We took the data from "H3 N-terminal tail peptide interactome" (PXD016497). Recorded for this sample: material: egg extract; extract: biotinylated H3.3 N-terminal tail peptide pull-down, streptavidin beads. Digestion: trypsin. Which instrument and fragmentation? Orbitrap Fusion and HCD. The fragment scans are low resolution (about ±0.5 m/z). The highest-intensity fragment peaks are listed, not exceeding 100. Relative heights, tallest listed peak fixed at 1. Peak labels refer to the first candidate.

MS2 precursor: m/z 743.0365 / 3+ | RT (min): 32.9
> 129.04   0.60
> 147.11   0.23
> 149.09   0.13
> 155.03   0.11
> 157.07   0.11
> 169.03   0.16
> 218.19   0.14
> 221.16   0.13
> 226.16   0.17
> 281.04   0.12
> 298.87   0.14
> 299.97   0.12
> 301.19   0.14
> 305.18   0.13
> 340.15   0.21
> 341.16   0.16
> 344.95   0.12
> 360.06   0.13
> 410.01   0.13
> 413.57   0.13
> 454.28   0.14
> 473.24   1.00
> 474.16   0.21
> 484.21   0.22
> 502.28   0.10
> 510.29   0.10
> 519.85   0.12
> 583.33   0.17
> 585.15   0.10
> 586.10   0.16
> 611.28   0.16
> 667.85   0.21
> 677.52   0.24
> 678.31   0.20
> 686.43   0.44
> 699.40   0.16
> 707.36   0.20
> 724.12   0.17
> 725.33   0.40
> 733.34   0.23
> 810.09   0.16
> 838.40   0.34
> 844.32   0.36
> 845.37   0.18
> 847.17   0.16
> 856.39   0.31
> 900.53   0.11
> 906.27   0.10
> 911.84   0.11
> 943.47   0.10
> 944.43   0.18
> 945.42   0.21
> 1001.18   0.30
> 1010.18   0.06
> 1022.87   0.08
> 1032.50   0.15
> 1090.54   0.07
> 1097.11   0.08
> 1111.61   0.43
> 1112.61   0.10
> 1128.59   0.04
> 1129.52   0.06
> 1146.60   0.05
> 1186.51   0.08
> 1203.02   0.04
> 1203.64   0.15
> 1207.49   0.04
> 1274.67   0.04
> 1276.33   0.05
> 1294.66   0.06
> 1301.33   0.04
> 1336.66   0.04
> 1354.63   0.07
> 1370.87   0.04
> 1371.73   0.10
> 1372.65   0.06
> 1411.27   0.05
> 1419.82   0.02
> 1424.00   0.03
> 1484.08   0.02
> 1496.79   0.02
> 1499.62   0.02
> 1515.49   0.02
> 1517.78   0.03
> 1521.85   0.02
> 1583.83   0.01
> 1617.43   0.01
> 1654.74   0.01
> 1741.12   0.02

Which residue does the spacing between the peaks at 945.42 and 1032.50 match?
They sit 87.08 apart, and that matches serine (S) (residue mass 87.03).

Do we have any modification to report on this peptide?
None.

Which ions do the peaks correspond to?
147.11 is y1 +K; 218.19 is y2 +A; 305.18 is y3 +S; 473.24 is y5 +PA; 844.32 is y9; 945.42 is y10 +T; 1032.50 is y11 +S; 1146.60 is y12 +N; 1203.64 is y13 +G; 1274.67 is y14 +A; 1371.73 is y15 +P; 686.43 is y15 2+; 943.47 is y22 2+; 585.15 is b8; 856.39 is b11 +TGI; 129.04 is y1-H2O; 1128.59 is y12-H2O; 1129.52 is y12-NH3; 1186.51 is y13-NH3; 1354.63 is y15-NH3; 677.52 is y15-H2O 2+; 510.29 is b7-H2O; 725.33 is b10-H2O; 838.40 is b11-H2O; 474.16 is y5 M+1; 845.37 is y9 M+1; 1372.65 is y15 M+1

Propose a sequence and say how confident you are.
TGSPGAGGTGIPAGNSTGNSLPASAK (very high)

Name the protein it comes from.
Dynein light intermediate chain (dync1li1.L, Q7ZXE7), residues 444 to 469.

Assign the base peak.
m/z 473.24 corresponds to y5, i.e. the last 5 residues (PASAK), charge 1+.

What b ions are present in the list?
b8 and b11.

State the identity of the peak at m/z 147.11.
m/z 147.11 is identified as y1, representing the last residue (K), charge 1+.